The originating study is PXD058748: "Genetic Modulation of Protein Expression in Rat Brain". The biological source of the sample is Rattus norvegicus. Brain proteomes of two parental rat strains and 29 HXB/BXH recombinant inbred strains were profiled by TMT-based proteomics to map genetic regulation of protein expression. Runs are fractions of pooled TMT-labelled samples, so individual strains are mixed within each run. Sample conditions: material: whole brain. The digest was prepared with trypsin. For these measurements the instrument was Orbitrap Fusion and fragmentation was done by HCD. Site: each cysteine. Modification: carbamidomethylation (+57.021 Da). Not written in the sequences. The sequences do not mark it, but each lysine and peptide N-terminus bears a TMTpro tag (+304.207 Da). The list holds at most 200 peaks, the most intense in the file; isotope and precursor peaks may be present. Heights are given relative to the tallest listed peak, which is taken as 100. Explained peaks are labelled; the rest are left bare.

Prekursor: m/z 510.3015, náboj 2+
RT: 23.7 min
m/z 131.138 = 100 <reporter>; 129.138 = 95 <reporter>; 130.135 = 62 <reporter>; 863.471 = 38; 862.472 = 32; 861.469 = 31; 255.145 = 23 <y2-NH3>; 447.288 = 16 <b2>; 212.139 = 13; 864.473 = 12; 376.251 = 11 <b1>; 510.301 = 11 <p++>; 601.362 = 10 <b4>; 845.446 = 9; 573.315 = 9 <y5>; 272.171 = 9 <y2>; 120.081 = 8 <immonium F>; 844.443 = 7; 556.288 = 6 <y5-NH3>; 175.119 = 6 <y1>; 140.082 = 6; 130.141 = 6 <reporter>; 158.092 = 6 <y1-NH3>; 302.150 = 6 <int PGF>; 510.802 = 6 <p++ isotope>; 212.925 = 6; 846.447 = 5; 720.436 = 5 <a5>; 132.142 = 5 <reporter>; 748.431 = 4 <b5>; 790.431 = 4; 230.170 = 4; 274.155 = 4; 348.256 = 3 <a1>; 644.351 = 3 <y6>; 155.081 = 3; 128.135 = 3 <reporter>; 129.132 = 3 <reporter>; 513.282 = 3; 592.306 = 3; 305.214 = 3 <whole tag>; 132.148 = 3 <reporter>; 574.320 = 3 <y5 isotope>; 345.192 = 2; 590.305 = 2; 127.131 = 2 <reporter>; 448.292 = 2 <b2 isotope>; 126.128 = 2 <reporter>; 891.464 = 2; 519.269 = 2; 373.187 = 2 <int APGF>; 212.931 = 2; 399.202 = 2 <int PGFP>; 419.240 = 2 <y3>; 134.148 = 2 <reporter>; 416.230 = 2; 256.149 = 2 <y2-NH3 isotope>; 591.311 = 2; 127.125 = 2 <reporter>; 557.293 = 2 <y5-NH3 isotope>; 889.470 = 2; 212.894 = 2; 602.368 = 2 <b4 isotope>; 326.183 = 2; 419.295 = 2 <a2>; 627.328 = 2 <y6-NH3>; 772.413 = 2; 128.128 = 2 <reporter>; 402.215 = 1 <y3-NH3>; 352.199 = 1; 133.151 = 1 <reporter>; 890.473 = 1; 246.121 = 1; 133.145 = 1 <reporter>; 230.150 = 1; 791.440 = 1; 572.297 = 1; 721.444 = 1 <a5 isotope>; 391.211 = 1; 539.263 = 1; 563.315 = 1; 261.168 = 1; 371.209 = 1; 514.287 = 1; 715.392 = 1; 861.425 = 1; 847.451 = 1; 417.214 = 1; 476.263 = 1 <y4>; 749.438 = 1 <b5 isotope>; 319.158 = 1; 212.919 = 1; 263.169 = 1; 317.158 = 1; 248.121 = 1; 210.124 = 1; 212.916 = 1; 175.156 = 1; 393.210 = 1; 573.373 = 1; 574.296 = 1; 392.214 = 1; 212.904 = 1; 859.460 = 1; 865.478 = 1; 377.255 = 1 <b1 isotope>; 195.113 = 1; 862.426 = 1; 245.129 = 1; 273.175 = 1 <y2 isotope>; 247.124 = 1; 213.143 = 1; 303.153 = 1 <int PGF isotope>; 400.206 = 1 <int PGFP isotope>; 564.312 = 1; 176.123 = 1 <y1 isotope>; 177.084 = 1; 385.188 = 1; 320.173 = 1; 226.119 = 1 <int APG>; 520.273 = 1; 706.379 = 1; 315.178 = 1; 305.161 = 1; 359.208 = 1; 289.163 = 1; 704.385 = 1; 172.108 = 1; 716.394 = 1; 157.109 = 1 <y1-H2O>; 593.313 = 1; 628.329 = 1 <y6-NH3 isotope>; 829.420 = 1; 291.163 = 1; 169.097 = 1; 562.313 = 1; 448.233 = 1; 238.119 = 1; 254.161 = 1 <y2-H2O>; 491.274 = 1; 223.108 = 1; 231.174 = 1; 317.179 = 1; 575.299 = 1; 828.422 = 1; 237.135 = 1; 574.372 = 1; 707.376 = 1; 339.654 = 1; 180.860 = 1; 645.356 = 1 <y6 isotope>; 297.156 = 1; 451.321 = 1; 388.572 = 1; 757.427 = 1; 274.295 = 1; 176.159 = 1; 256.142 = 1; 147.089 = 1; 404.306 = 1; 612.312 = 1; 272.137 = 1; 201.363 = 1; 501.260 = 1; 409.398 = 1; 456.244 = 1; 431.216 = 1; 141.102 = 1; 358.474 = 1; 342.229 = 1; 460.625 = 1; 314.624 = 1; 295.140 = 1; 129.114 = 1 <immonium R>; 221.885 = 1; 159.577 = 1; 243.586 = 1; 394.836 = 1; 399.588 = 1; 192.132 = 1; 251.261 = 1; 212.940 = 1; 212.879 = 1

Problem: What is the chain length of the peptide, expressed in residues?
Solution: Peptide length = 7 residues.

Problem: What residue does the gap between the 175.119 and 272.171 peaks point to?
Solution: Gap: 97.052 | Match: proline (P) | Residue mass: 97.053

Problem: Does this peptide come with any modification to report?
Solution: None to report.

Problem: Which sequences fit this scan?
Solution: AAPGFPR, probability 98%

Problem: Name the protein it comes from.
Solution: Brevican core protein (Bcan, P55068), residues 69 to 75.

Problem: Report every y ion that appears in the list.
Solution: y1, y2, y3, y4, y5 and y6.

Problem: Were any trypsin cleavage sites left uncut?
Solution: No, none.